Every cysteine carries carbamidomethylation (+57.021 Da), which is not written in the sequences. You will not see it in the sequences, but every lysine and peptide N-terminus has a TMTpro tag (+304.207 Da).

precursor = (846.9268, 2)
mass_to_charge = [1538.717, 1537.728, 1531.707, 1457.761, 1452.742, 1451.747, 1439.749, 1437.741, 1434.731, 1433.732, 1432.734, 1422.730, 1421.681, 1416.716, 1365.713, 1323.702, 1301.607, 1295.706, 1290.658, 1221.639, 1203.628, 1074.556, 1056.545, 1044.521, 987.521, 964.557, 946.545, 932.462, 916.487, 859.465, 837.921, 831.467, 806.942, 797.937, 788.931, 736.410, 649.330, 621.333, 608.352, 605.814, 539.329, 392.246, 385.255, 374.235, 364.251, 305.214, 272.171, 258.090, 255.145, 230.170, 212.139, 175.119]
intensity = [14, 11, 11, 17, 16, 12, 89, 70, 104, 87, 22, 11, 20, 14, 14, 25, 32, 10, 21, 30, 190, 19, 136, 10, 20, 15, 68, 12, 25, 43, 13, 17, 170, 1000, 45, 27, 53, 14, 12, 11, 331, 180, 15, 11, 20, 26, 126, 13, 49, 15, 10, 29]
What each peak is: 175.12 (y1+) | 255.15 (y2-NH3+) | 258.09 (int(PC)) | 272.17 (y2+) | 305.21 (cleaved tag) | 364.25 (a1+) | 385.26 (y3+) | 392.25 (b1+) | 539.33 (y5+) | 608.35 (y6-H3PO4+) | 621.33 (a3+) | 649.33 (b3+) | 736.41 (y8-H3PO4+) | 797.94 (parent-H3PO4++) | 831.47 (a5+) | 837.92 (parent-H2O++) | 859.47 (b5+) | 916.49 (b6+) | 946.55 (y10-H3PO4+) | 987.52 (b7+) | 1044.52 (y10+) | 1056.55 (b8-H3PO4+) | 1203.63 (y12-H3PO4+) | 1301.61 (y12+) | 1323.70 (b11-H3PO4+) | 1421.68 (b11+)
Putative peptide: SPCPLGAS[+79.9663]PGLPR (99%)
Formula: C64[13C]7H119N18[15N]2O23PS; Error: -0.0 ppm; Matched intensity: 74%; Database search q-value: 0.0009; From protein: Immunoglobulin superfamily DCC subclass member 4 (IGDCC4, Q8TDY8); Residues: 1231-1243; Species: Homo sapiens; Order not fixed by the main ion series: P2-C3, P4-L5, P9-G10

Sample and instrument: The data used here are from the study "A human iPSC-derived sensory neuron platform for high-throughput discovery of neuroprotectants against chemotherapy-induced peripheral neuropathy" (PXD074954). Sample source (organism): Homo sapiens. Recorded for this sample: run type: fraction series; extract: Fe-NTA phosphopeptide enrichment; fraction: 8. Proteins were subjected to digestion with trypsin. The peptide ions were fragmented by HCD; the mass spectrometer was Orbitrap Ascend.